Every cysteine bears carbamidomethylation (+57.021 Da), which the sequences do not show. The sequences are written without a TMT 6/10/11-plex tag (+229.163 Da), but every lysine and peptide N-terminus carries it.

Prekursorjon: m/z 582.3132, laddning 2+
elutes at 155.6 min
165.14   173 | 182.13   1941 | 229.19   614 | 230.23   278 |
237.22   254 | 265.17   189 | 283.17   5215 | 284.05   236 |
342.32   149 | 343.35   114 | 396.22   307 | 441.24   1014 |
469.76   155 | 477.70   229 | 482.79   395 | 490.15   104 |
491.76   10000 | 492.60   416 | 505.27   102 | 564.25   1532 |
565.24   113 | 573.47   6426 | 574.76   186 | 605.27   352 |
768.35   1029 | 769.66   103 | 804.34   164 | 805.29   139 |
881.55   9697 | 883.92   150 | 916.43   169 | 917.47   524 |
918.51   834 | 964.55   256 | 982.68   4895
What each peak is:
y1 +Y	182.13
y2 +T	283.17
y3 +I	396.22
b3 +FLD	605.27
b4 +Y	768.35
b5 +I	881.55
b6 +T	982.68
b6-H2O	964.55
precursor-H2O++	573.47
Ranked matches:
#1 FLDYITY - 0.98
Chemical formula: C55[13C]4H83N8[15N]O15; Calculated mass: 1162.6113 Da; Intensity explained: 62%; Protein: V-type proton ATPase subunit (PAPYR_3653, A0ABQ8UM46); Location: 91-97; Protein's organism: Paratrimastix pyriformis; Order taken from the database: F1-D3

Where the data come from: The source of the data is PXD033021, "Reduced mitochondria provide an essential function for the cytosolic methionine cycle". Sample origin: Paratrimastix pyriformis. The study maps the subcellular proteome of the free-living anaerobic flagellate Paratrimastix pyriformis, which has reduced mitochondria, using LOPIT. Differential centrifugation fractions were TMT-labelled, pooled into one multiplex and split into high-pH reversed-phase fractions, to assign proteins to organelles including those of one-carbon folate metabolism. The proteins were cleaved with trypsin. For these measurements the instrument was Orbitrap Fusion and fragmentation was done by CID. Fragment m/z values are accurate only to about 0.5.